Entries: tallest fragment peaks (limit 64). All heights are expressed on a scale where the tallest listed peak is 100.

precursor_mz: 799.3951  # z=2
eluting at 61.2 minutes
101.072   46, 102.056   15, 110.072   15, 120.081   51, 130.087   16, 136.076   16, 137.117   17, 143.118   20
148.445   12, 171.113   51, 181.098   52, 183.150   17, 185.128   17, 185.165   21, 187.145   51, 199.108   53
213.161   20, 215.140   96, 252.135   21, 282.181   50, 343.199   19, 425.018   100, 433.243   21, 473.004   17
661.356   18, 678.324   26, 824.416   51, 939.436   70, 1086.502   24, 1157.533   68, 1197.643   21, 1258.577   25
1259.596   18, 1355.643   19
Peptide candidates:
#1 ELPTAFDYVEFTR[Label:13C(6)15N(4)] (99%)
Modified residues: a heavy SILAC label on R13 | Calculated monoisotopic mass: 1596.7699 Da | Error: +3.6 ppm | Share of listed intensity explained: 58% | Bond coverage: 9 of 12 | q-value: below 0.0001 | Precursor neutral mass: 1596.776 Da
Interpreted peaks:
101.072   46 "none", 102.056   15 "a1", 110.072   15 "none", 120.081   51 "imm(F)", 130.087   16 "none", 136.076   16 "imm(Y)", 137.117   17 "none", 143.118   20 "none"
148.445   12 "none", 171.113   51 "internal-PT-CO", 181.098   52 "internal-PT-H2O", 183.150   17 "none", 185.128   17 "y1", 185.165   21 "none", 187.145   51 "none", 199.108   53 "internal-PT"
213.161   20 "none", 215.140   96 "a2", 252.135   21 "none", 282.181   50 "none", 343.199   19 "none", 425.018   100 "none", 433.243   21 "y3", 473.004   17 "none"
661.356   18 "y5", 678.324   26 "y11 2+", 824.416   51 "y6", 939.436   70 "y7", 1086.502   24 "y8", 1157.533   68 "y9", 1197.643   21 "none", 1258.577   25 "y10"
1259.596   18 "none", 1355.643   19 "y11"

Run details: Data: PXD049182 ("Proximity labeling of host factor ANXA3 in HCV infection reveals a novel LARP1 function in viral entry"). The study looks for host proteins near annexin A3 (ANXA3) in hepatitis C virus-infected hepatoma cells, using BioID2 proximity labeling with SILAC quantification. ANXA3-BioID2 or BioID2-only cells, HCV-infected or uninfected, were biotin-labeled. The digesting enzyme was trypsin. Acquisition: HCD on Q Exactive.